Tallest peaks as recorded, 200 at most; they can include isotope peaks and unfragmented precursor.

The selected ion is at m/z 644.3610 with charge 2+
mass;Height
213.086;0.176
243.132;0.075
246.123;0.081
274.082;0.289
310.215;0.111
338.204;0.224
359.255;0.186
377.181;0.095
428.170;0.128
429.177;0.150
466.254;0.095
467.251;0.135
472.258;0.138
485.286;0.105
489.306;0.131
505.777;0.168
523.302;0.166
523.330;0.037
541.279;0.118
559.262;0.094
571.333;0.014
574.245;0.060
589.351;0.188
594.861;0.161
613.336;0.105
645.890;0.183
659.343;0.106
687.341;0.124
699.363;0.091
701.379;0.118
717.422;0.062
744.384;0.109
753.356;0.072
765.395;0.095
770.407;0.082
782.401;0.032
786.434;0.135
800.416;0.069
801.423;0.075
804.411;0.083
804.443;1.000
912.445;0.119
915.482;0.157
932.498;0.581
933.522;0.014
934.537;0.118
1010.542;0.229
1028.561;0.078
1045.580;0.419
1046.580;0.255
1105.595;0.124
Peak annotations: 243.132 b2, 338.204 b3-H2O, 467.251 b4-NH3, 523.302 y9(2+), 571.333 y5-H2O, 589.351 y5, 699.363 b6, 782.401 b7-H2O, 786.434 y7-H2O, 800.416 b7, 804.443 y7, 915.482 y8-NH3, 932.498 y8, 1028.561 y9-NH3, 1045.580 y9, 1046.580 y9 13C
Call: EILQSQTELVK
Confidence: 0.99
Elemental formula: C56H98N14O20
Cleavages seen: 5 of 10
From protein: RNA helicase (LOC104235264, A0A1U7XK12)
Location: 793-803
Measured neutral mass: 1286.707 Da
Stretches of unproven order: E1-I2, S5-Q6, E8-K11

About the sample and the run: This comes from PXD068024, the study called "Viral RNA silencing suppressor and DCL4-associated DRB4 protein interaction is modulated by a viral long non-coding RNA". Sampled organism(s): Nicotiana benthamiana. Sample conditions: material: leaf; treatment: TurboID-EYFP-p14 (bait); extract: streptavidin enrichment of biotinylated proteins; dose: 200 µM biotin; time: 40 h post-infiltration plus 6 h biotin; method: timsTOF Pro 2, DDA. enzyme=trypsin.